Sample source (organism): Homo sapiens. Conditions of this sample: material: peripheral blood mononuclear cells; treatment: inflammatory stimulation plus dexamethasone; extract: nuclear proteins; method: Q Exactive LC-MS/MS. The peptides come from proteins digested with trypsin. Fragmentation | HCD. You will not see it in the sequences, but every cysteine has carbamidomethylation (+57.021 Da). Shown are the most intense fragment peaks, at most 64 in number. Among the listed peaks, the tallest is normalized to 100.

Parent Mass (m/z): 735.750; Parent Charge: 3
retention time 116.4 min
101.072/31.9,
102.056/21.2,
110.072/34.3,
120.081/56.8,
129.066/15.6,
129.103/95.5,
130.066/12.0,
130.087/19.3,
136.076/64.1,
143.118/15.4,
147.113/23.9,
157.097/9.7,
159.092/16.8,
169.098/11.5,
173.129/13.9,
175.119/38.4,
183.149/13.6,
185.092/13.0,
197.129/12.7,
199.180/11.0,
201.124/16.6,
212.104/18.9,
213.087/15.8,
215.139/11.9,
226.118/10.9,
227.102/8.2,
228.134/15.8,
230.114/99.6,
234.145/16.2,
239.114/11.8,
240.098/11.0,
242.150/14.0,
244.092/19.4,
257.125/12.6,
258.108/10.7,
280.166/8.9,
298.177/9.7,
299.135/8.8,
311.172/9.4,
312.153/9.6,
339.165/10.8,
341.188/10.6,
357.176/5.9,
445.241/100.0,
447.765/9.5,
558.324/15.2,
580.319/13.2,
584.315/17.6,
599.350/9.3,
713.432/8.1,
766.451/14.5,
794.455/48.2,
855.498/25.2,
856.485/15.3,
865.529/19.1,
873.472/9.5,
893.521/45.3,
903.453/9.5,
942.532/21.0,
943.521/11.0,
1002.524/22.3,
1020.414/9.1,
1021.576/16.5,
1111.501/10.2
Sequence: TASRPAPLVQQLSPSLLPNSK isolated at M+1 (moderate, 80%) / TASRPAPLVQQ(deam)LSPSLLPNSK (very weak, 10%)
From protein: ATPase MORC2 (MORC2, Q9Y6X9)
Protein positions: 684-704
Protein's organism: Homo sapiens
Measured neutral mass: 2204.228 Da (M+1 peak)
Fragment ions (first sequence):
101.072	imm Q
129.103	y1-H2O
130.087	y1-NH3
147.113	y1
234.145	y2
280.166	int(LSP-H2O)
298.177	int(LSP)
299.135	int(PNS)
341.188	b7(2+)
445.241	y4
558.324	y5
584.315	b6
794.455	b8
855.498	y8
865.529	a9
893.521	b9
942.532	y9
1021.576	b10